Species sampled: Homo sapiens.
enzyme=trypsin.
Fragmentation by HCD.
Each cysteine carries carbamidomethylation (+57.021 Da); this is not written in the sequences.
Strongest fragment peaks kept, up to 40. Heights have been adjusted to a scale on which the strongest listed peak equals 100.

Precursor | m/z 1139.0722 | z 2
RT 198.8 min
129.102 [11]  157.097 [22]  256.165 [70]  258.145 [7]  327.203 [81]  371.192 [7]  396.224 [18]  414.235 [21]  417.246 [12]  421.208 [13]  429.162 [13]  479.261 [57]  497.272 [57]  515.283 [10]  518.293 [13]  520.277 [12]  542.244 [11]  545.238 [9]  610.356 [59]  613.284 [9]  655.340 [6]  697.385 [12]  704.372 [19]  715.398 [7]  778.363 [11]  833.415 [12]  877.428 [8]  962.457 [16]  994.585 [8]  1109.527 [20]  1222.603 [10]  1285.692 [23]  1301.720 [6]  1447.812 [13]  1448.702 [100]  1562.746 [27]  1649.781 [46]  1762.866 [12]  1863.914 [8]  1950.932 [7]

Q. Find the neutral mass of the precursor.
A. Evaluating 2 × (m/z − 1.00728) gives 2276.130 Da.

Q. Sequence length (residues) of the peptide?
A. Residue count: 20.

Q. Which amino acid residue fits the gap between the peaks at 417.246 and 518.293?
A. Delta = 101.047; match: threonine (T) (residue mass 101.048).

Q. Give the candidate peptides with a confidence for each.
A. [+43.0058]-IVASTLSNPELFEEWTGNVK
Est. probability: 0.99
Could also be: none close

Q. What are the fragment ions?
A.
417.246 y_4
518.293 y_5 +T
704.372 y_6 +W
833.415 y_7 +E
962.457 y_8 +E
1109.527 y_9 +F
1222.603 y_10 +L
1448.702 y_12 +PE
1562.746 y_13 +N
1649.781 y_14 +S
1762.866 y_15 +L
1863.914 y_16 +T
1950.932 y_17 +S
157.097 b_1 +[+43.0058]-I
256.165 b_2 +V
327.203 b_3 +A
414.235 b_4 +S
515.283 b_5 +T
715.398 b_7 +LS
396.224 b_4-18
497.272 b_5-18
610.356 b_6-18
697.385 b_7-18
129.102 a_1
258.145 internal VAS

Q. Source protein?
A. Aspartate aminotransferase, cytoplasmic (GOT1, P17174), residues 306 to 325.

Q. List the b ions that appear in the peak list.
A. b1, b2, b3, b4, b5 and b7.

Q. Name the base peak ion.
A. m/z: 1448.702 | Ion: y_12 | Description: the last 12 residues (PELFEEWTGNVK), charge 1+